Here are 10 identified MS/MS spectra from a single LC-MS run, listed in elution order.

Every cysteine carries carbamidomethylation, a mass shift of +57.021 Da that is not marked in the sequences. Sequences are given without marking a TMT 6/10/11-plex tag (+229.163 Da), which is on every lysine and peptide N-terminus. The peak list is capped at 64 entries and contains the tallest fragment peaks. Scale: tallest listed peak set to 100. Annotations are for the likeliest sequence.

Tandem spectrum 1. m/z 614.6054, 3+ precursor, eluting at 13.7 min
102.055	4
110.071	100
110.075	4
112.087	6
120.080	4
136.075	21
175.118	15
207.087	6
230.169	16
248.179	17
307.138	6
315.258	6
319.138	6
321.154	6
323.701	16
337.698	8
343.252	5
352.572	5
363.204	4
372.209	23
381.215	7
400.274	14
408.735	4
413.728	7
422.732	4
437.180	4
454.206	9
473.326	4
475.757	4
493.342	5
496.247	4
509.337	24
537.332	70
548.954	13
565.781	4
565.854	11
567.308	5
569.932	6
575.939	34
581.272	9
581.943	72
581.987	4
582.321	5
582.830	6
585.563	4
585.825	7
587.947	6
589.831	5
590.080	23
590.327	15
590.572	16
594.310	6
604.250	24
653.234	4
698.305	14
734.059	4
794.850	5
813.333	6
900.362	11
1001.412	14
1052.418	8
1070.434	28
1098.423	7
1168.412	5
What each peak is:
175.12: y1+
496.25: y4+
698.31: y6+
813.33: y7+
900.36: y8+
1001.41: y9+
1168.41: y10+
653.23: y11++
343.25: b1+
400.27: b2+
537.33: b3+
337.70: b4++
321.15: y2-NH3+
1070.43: y10-H3PO4+
604.25: y11-H3PO4++
372.21: b5-H3PO4++
422.73: b6-H3PO4++
581.27: b9-H3PO4++
315.26: a1+
509.34: a3+
581.94: precursor-H3PO4+++
110.07: Imm-H
112.09: Imm-R-NH3
136.08: Imm-Y
230.17: whole tag
Ranking:
1) IGHHS(ph)TSDDSSAYR (high, 98%)
Modified residues: phosphorylation on S5; Intensity explained: 62%; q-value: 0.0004

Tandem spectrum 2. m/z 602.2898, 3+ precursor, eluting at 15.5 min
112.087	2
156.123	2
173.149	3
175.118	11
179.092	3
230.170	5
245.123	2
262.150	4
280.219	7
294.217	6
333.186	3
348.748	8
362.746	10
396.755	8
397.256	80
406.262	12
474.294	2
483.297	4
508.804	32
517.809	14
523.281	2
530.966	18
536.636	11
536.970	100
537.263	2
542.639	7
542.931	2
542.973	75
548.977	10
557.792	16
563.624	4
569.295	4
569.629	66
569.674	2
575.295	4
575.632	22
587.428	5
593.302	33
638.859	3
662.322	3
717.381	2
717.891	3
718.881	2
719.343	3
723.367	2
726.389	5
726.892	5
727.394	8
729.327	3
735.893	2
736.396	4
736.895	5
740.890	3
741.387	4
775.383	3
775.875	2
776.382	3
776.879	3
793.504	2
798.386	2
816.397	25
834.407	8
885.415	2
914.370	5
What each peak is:
175.12: y1+
262.15: y2+
333.19: y3+
593.30: y5+
914.37: y8+
587.43: b1+
294.22: b1++
362.75: b2++
523.28: b5++
245.12: y2-NH3+
575.30: y5-H2O+
662.32: y6-H3PO4+
719.34: y7-H3PO4+
816.40: y8-H3PO4+
793.50: b3-H3PO4+
397.26: b3-H3PO4++
474.29: b5-H3PO4++
557.79: b6-H3PO4++
723.37: b9-H3PO4++
569.63: precursor-H3PO4+++
112.09: Imm-R-NH3
230.17: whole tag
Ranking:
1) KHS(ph)PGS(ph)PYASR (high, 99%)
Modified residues: phosphorylation on S3 and phosphorylation on S6; Intensity explained: 41%; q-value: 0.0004

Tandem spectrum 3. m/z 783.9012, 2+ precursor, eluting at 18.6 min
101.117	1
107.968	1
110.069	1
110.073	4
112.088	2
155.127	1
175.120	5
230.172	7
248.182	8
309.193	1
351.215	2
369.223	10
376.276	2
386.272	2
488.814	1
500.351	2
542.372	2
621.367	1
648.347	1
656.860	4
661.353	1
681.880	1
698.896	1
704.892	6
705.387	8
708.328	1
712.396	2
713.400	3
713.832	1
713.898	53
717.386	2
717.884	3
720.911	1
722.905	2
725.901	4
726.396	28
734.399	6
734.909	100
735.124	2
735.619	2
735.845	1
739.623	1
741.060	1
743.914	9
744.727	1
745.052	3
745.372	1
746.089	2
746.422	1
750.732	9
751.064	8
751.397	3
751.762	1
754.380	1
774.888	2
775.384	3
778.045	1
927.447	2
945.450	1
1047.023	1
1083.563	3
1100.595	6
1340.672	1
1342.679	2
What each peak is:
175.12: y1+
369.22: y3+
386.27: b1+
542.37: b2+
351.22: y3-H2O+
927.45: y9-H3PO4+
1083.56: y10-H3PO4+
1100.60: b8-H3PO4+
734.91: precursor-H3PO4++
774.89: precursor-H2O++
775.38: precursor-NH3++
112.09: Imm-R-NH3
230.17: whole tag
Ranking:
1) RRPGFMGS(ph)PPR (fairly high, 90%)
Modified residues: phosphorylation on S8; Intensity explained: 41%; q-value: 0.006

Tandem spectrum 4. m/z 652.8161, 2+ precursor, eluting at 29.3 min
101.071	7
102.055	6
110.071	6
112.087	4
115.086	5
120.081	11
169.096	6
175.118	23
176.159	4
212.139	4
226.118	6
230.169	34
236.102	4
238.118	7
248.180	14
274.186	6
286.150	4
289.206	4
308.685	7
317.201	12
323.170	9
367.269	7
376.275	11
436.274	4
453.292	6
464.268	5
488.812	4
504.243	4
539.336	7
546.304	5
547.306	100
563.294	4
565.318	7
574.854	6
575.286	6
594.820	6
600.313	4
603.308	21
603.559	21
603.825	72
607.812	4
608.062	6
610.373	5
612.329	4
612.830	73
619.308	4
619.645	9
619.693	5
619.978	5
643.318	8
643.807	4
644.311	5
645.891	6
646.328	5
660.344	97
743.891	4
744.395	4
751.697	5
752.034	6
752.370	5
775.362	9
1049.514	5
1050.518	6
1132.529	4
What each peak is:
175.12: y1+
563.29: y4+
660.34: y5+
317.20: b1+
464.27: b2+
286.15: y2-NH3+
643.32: y5-NH3+
547.31: b3-H3PO4+
289.21: a1+
436.27: a2+
603.83: precursor-H3PO4++
643.81: precursor-H2O++
101.07: Imm-Q
112.09: Imm-R-NH3
120.08: Imm-F
230.17: whole tag
644.31: precursor-H2O++ M+1
Ranking:
1) SFT(ph)PPYQR (high, 98%)
Modified residues: phosphorylation on T3; Intensity explained: 52%; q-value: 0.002

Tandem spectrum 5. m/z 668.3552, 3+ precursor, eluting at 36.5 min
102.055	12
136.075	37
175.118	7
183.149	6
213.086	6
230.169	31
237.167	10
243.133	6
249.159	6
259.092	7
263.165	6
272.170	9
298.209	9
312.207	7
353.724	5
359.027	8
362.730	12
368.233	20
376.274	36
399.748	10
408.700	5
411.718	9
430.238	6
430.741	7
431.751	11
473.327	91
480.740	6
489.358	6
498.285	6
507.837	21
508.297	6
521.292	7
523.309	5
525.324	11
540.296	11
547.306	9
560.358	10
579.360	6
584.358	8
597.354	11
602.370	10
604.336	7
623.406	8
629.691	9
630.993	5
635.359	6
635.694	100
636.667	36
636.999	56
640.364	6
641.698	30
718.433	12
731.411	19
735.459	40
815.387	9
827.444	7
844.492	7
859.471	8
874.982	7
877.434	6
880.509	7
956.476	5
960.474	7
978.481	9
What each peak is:
175.12: y1+
272.17: y2+
525.32: y4+
263.17: y4++
735.46: y6+
368.23: y6++
604.34: y10++
508.30: y4-NH3+
718.43: y6-NH3+
498.29: b3-H3PO4+
597.35: b4-H3PO4+
827.44: b6-H3PO4+
956.48: b7-H3PO4+
635.69: precursor-H3PO4+++
102.06: Imm-E
230.17: whole tag
Ranking:
1) AQS(ph)VTEETLPIPRPR (fairly high, 85%)
2) AQSVT(ph)EETLPIPRPR (very low, 15%)
Too few site-determining ions to place the modification firmly.
Modified residues: phosphorylation on S3; Intensity explained: 32%; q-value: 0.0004

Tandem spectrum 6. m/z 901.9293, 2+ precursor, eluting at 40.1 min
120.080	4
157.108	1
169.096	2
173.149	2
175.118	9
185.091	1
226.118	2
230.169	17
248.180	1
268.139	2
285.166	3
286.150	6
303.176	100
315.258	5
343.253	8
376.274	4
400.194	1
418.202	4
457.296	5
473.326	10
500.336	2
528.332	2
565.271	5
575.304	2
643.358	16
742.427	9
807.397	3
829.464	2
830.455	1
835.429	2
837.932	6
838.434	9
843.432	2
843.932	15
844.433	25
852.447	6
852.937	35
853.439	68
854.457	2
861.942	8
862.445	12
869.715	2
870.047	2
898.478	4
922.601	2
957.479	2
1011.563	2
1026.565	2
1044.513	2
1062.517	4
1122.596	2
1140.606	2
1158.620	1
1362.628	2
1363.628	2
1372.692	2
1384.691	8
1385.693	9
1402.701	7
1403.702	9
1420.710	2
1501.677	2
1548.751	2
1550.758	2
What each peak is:
175.12: y1+
303.18: y2+
418.20: y3+
565.27: y4+
807.40: y6+
343.25: b1+
457.30: b2+
528.33: b3+
643.36: b4+
742.43: b5+
829.46: b6+
157.11: y1-H2O+
285.17: y2-H2O+
286.15: y2-NH3+
400.19: y3-H2O+
1062.52: y9-H3PO4+
1362.63: y12-H3PO4+
898.48: b7-H3PO4+
1011.56: b8-H3PO4+
1140.61: b9-H3PO4+
1402.70: b11-H3PO4+
315.26: a1+
500.34: a3+
852.94: precursor-H3PO4++
120.08: Imm-F
230.17: whole tag
853.44: precursor-H3PO4++ M+1
1363.63: y12-H3PO4+ M+1
1403.70: b11-H3PO4+ M+1
Ranking:
1) INADVSS(ph)LEFDQR (fairly high, 95%)
2) INADVS(ph)SLEFDQR (very low, 5%)
Too few site-determining ions to place the modification firmly.
Modified residues: phosphorylation on S7; Intensity explained: 68%; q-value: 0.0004

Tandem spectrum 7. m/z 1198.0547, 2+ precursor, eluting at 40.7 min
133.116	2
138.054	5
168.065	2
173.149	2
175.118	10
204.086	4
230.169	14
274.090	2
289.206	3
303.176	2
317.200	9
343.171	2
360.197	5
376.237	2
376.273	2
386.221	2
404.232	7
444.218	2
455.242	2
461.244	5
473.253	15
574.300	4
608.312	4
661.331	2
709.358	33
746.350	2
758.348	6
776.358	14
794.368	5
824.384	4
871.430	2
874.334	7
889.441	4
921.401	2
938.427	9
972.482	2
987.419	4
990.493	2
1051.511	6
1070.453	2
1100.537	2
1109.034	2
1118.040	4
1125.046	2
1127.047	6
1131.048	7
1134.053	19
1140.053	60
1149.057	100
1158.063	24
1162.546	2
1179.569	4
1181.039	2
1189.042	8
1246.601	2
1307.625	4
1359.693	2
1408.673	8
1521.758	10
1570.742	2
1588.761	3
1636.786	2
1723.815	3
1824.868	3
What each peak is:
175.12: y1+
303.18: y2+
360.20: y3+
461.24: y4+
608.31: y5+
709.36: y6+
824.38: y7+
938.43: y8+
1051.51: y9+
1179.57: y10+
1307.63: y11+
1408.67: y12+
1521.76: y13+
1636.79: y14+
1723.82: y15+
1824.87: y16+
317.20: b1+
404.23: b2+
874.33: b6+
987.42: b7+
343.17: y3-NH3+
444.22: y4-NH3+
921.40: y8-NH3+
1162.55: y10-NH3+
386.22: b2-H2O+
473.25: b3-H3PO4+
574.30: b4-H3PO4+
661.33: b5-H3PO4+
776.36: b6-H3PO4+
889.44: b7-H3PO4+
990.49: b8-H3PO4+
1070.45: b8-H2O+
1246.60: b10-H3PO4+
1359.69: b11-H3PO4+
1588.76: b13-H3PO4+
289.21: a1+
376.24: a2+
1149.06: precursor-H3PO4++
1189.04: precursor-H2O++
230.17: whole tag
Ranking:
1) SSS(ph)TSDITQQINDTFTGQR (fairly high, 95%)
Modified residues: phosphorylation on S3; Intensity explained: 66%; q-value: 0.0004

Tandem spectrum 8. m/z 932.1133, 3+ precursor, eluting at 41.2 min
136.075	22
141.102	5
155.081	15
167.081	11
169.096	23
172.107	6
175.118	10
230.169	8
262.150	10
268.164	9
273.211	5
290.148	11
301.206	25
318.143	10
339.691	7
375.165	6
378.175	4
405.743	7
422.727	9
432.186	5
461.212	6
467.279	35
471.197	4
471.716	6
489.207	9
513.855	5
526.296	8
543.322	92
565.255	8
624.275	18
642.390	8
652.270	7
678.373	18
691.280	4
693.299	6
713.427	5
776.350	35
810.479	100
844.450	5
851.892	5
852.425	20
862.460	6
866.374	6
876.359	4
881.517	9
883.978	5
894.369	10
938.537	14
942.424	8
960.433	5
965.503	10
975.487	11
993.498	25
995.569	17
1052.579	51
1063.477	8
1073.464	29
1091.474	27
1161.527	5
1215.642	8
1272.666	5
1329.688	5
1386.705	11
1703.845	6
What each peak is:
175.12: y1+
262.15: y2+
543.32: y5+
642.39: y6+
713.43: y7+
810.48: y8+
405.74: y8++
881.52: y9+
938.54: y10+
1052.58: y12+
1215.64: y13+
1272.67: y14+
1329.69: y15+
1386.71: y16+
1703.85: y19+
852.43: y19++
301.21: b1+
565.26: b3+
776.35: b5+
960.43: b7+
1091.47: b8+
526.30: y5-NH3+
467.28: b3-H3PO4+
678.37: b5-H3PO4+
862.46: b7-H3PO4+
942.42: b7-H2O+
993.50: b8-H3PO4+
1073.46: b8-H2O+
273.21: a1+
1063.48: a8+
141.10: int. AP-CO
155.08: int. PG
169.10: int. AP
268.16: int. PAV
318.14: int. PGY
375.17: int. PGYG
432.19: int. PGYGG
489.21: int. PGYGGG
624.28: int. PNPSMP
136.08: Imm-Y
230.17: whole tag
Ranking:
1) APS(ph)PNPSMPGYGGGYGGGAPAVPAISR (high, 99%)
Modified residues: phosphorylation on S3; Intensity explained: 82%; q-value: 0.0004

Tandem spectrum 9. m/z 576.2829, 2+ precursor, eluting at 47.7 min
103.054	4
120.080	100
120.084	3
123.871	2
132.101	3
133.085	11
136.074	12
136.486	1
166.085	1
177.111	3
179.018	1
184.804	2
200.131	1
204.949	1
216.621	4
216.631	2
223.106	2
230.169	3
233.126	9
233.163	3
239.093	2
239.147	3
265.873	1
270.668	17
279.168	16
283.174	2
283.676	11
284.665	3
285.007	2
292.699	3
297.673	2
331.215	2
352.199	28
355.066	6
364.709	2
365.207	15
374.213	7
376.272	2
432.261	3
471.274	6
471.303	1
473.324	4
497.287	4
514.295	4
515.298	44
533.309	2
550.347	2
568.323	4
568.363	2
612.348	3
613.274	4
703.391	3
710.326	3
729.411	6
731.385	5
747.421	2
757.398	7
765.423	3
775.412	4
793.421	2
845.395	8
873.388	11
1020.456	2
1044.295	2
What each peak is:
132.10: y1+
279.17: y2+
331.22: b1+
432.26: b2+
613.27: b3+
710.33: b4+
873.39: b5+
1020.46: b6+
515.30: b3-H3PO4+
612.35: b4-H3PO4+
775.41: b5-H3PO4+
845.40: a5+
120.08: Imm-F
136.07: Imm-Y
230.17: whole tag
Ranking:
1) TTT(ph)PYFL (high, 98%)
Modified residues: phosphorylation on T3; Intensity explained: 50%; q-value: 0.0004

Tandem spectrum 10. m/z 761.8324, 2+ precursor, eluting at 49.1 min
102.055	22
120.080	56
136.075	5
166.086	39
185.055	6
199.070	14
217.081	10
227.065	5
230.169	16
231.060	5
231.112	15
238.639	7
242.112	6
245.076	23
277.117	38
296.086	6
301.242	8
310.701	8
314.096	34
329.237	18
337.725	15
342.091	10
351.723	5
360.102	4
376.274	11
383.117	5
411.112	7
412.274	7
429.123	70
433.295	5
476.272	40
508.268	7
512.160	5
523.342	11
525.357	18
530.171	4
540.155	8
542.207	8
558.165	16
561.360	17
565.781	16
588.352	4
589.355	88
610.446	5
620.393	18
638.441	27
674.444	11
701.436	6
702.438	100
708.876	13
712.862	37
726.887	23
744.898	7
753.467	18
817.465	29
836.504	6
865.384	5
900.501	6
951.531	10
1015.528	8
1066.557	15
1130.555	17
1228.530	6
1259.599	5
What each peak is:
166.09: y1+
329.24: b1+
476.27: b2+
589.36: b3+
702.44: b4+
817.47: b5+
1228.53: b8+
277.12: y2-H2O+
412.27: b2-CH4SO+
525.36: b3-CH4SO+
638.44: b4-CH4SO+
753.47: b5-CH4SO+
900.50: b6-H3PO4+
1015.53: b7-H3PO4+
1130.56: b8-H3PO4+
1259.60: b9-H3PO4+
301.24: a1+
561.36: a3+
674.44: a4+
217.08: int. DE-CO
227.07: int. DE-H2O
231.06: int. DD
245.08: int. DE
342.09: int. DDE-H2O
360.10: int. DDE
102.06: Imm-E
120.08: Imm-F
230.17: whole tag
Ranking:
1) VM(ox)LIDT(ph)DDEF (high, 99%)
Modified residues: oxidation on M2 and phosphorylation on T6; Intensity explained: 60%; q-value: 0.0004

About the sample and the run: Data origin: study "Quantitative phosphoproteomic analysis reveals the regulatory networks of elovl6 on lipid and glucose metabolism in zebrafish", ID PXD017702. Sample from Danio rerio. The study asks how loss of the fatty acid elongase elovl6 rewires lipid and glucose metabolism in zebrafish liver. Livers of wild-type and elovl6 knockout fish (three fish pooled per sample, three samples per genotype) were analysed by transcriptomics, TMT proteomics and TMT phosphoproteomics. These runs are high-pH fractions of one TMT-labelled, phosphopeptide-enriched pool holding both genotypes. Recorded for this sample: material: liver; extract: IMAC phosphopeptide enrichment; tmt mix: wild type and elovl6 knockout livers. For digestion, trypsin was used. The spectra come from Q Exactive Plus, and fragmentation was by HCD.